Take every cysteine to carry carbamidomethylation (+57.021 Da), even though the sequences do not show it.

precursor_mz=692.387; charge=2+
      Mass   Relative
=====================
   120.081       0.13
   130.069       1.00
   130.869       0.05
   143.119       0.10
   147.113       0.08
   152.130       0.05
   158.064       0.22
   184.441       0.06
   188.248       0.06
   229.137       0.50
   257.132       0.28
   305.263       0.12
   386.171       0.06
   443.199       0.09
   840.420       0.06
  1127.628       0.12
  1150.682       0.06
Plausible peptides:
* (+26)-MVEGVNILANAVK [about even, 40%]
Observed mass: 1382.759 Da
Assignments: 130.069: a1, 229.137: a2, 257.132: b2, 158.064: b1, 1127.628: y11, 443.199: b4, 147.113: y1, 386.171: b3

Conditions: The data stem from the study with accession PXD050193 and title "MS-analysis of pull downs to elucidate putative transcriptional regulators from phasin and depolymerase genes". Sampled organism(s): Cupriavidus necator H16. Sample conditions: strain: Re2058/pCB113 (derived from H16); material: promoter pull-down eluate from crude protein extract; medium: mineral salts medium with canola oil and urea; treatment: promoter DNA pull-down. The protease here was trypsin. Instrument for these spectra: Q Exactive HF. Peaks come from MaxQuant's processed lists, in which most multiply charged fragments are given as 1+.